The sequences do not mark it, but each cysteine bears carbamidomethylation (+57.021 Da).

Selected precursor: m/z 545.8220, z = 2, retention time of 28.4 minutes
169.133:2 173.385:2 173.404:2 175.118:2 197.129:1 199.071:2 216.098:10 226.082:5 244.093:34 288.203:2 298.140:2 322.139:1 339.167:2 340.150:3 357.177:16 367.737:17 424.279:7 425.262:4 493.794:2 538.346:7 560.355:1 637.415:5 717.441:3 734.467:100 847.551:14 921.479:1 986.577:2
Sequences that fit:
1. NELPVLHLR (secure, 99%)
Mods: none | Calculated mass: 1089.6295 Da | Mass error: -0.0 ppm | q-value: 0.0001 | Protein: NADH-quinone oxidoreductase (nqo3, A0A0D8FYQ4) | Protein's organism: Ferrimicrobium acidiphilum | Stretches of unproven order: N1-E2
Peak identities:
ion	m/z
y1	175.118
y2	288.203
y3	425.262
y4	538.346
y5	637.415
y6	734.467
y6++	367.737
y7	847.551
y7++	424.279
b2	244.093
b3	357.177
y6-NH3	717.441
b2-H2O	226.082
b3-H2O	339.167
b3-NH3	340.150
a2	216.098
int. PV-CO	169.133
int. PV	197.129
int. PVLHL	560.355

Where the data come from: This sample is of Ferrimicrobium acidiphilum DSM 19497 origin. Recorded for this sample: run type: fraction series; strain: DSM 19497; material: cells; fraction: basic reverse phase fraction 10. Protease for the digest: trypsin. The peptide ions were fragmented by HCD; the mass spectrometer was Orbitrap Fusion.